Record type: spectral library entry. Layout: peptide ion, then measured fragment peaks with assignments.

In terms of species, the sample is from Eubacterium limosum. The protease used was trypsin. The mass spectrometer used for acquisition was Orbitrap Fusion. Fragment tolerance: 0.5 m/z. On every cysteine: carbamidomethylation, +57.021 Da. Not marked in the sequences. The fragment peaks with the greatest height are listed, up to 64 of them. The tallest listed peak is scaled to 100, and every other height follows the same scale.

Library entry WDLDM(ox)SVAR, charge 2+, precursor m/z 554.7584
• 246.15		6 = y2
• 276.23		5
• 285.15		4
• 302.15		5 = b2
• 345.27		5 = y3
• 369.27		4
• 375.24		4
• 397.20		6 = b3-H2O
• 405.18		4
• 432.42		5
• 438.98		8
• 472.30		7
• 473.26		4
• 502.62		4
• 503.98		5
• 513.27		7
• 514.33		6
• 517.53		5
• 518.71		13
• 519.67		9
• 521.28		4
• 522.39		5
• 523.43		4
• 527.63		4
• 528.61		9
• 532.37		7
• 534.39		7
• 536.43		6
• 537.34		11
• 538.33		6
• 539.38		6
• 541.30		4
• 542.33		10
• 543.16		8
• 544.49		5
• 546.04		100 = precursor-H2O²⁺
• 546.86		21
• 547.93		13
• 548.58		24
• 549.50		8
• 567.39		5
• 573.32		6
• 579.44		5 = y5
• 588.38		4
• 596.40		4
• 608.31		3
• 610.09		4
• 630.26		6
• 637.46		10
• 638.58		4
• 649.80		5
• 670.31		4
• 671.81		22
• 672.84		4
• 694.37		15 = y6
• 695.36		8 = y6 13C
• 716.31		5
• 717.31		5
• 738.41		4
• 750.57		5
• 806.59		5
• 807.50		14 = y7
• 815.43		4
• 907.47		6
Estimated confidence: 0.99

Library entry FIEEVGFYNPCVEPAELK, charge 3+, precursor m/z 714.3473
• 499.57		4
• 519.27		4 = b4
• 522.03		70 = y9²⁺
• 523.02		13
• 550.48		4
• 557.36		9 = y5
• 558.55		3 = y5 13C
• 579.04		19 = y10²⁺
• 579.97		5
• 603.37		3
• 618.35		14 = b5
• 619.37		5 = b5 13C
• 635.26		4
• 651.59		63 = y11-H2O²⁺
• 660.34		10 = y11²⁺
• 661.15		22
• 663.12		4
• 663.78		5
• 669.09		3
• 672.59		40
• 673.84		3
• 675.46		4 = b6
• 679.56		5
• 683.04		4
• 686.41		15 = y6
• 687.48		7 = y6 13C
• 688.48		8
• 689.50		7
• 693.70		100
• 694.94		3
• 695.74		4
• 702.80		3
• 706.06		7
• 728.18		4
• 733.87		3 = y12²⁺
• 734.67		4
• 742.13		3
• 752.46		4
• 753.59		3
• 754.44		5
• 762.68		22 = y13²⁺
• 763.60		8
• 771.77		4
• 772.62		3
• 785.50		7 = y7
• 787.64		4
• 791.45		3
• 812.07		6 = y14²⁺
• 822.47		15 = b7
• 823.43		7 = b7 13C
• 868.80		4
• 876.66		3
• 932.60		4
• 940.82		4
• 941.64		7
• 957.23		4
• 985.58		9 = b8
• 986.58		8
• 1042.61		9 = y9
• 1043.58		5 = y9 13C
• 1082.54		4
• 1099.57		19 = b9
• 1100.56		13 = b9 13C
• 1101.61		5
Estimated confidence: 0.99

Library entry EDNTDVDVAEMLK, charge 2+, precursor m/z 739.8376
• 391.36		6 = y3
• 424.16		6
• 442.22		11 = b4-H2O
• 520.37		17 = y4
• 521.28		5 = y4 13C
• 539.19		13
• 540.21		4
• 557.25		26 = b5-H2O
• 575.22		4 = b5
• 591.35		33 = y5
• 592.35		6 = y5 13C
• 604.32		4
• 605.30		4
• 618.04		6 = y11²⁺
• 628.59		4
• 656.25		29 = b6-H2O
• 657.25		12 = b6-H2O 13C
• 674.32		11 = b6
• 678.44		4
• 686.92		43
• 688.06		8
• 690.47		17 = y6
• 691.42		5 = y6 13C
• 696.27		7
• 696.92		100
• 698.01		4
• 704.33		7
• 711.49		4
• 712.70		9
• 713.59		13
• 718.07		15
• 718.94		5
• 722.04		48
• 722.96		10
• 724.28		6
• 727.50		8
• 728.61		9
• 731.07		39 = precursor-H2O²⁺
• 731.82		5
• 754.51		4
• 771.45		6 = b7-H2O
• 789.39		5 = b7
• 805.44		69 = y7
• 806.48		24 = y7 13C
• 850.13		5
• 870.34		11 = b8-H2O
• 871.43		6
• 888.60		5
• 904.60		27 = y8
• 905.68		16 = y8 13C
• 917.80		4
• 941.44		8 = b9-H2O
• 942.37		5
• 959.48		9 = b9
• 999.61		5
• 1019.57		28 = y9
• 1020.63		12 = y9 13C
• 1088.55		5 = b10
• 1120.67		10 = y10
• 1121.67		4 = y10 13C
• 1202.52		5 = b11-NH3
• 1234.62		6 = y11
• 1314.64		8 = b12-H2O
• 1332.71		6
Estimated confidence: 0.99